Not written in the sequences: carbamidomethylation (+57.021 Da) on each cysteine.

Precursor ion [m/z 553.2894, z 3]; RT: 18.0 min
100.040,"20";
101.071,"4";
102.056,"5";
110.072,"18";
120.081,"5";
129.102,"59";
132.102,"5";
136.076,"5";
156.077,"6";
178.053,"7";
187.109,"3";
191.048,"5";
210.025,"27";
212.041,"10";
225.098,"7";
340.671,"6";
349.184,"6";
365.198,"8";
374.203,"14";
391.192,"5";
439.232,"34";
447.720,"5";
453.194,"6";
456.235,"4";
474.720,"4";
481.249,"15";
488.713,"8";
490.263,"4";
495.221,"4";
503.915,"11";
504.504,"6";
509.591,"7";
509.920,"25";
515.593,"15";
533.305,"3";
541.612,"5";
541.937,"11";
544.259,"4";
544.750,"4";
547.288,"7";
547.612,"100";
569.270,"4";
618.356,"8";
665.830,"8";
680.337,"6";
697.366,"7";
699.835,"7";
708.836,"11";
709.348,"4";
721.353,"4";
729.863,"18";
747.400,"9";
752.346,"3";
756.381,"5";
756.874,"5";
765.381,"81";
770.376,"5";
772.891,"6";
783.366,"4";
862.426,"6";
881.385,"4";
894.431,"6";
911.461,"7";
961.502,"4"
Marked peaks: 102.056 = immonium E, 132.102 = y1, 340.671 = b6-NH3^2, 349.184 = b6^2, 365.198 = y6-H2O^2, 374.203 = y6^2, 447.720 = b8-NH3^2, 456.235 = b8^2, 481.249 = y8^2, 490.263 = y4, 547.288 = precursor-H2O^3, 547.612 = precursor-NH3^3, 618.356 = y5, 680.337 = b6-NH3, 697.366 = b6, 721.353 = y12-NH3^2, 729.863 = y12^2, 747.400 = y6, 756.381 = y13-H2O^2, 756.874 = y13-NH3^2, 765.381 = y13^2, 862.426 = y7, 894.431 = b8-NH3, 911.461 = b8, 961.502 = y8
Peptide call: KAERPDVDEKRSDL
Certainty: 99%
PTMs: none | Chemical formula: C68H116N22O26 | Theoretical neutral mass: 1656.8431 Da | Precursor mass error: +2.0 ppm | Bonds covered: 8 of 13 | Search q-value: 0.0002 | Organism: Homo sapiens | Observed mass: 1656.846 Da

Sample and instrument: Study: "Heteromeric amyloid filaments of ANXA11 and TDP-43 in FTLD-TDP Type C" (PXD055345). Species of origin: Homo sapiens. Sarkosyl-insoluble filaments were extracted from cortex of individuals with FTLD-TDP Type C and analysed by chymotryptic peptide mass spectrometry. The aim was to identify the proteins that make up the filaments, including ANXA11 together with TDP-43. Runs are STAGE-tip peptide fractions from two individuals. Sample conditions: material: prefrontal cortex, sarkosyl-insoluble filament extract; clinical group: FTLD-TDP type C; extract: sarkosyl-insoluble, chymotrypsin digest; fraction: 1. Enzymatic digestion was performed using chymotrypsin. Run on Q Exactive Plus, fragmented with HCD.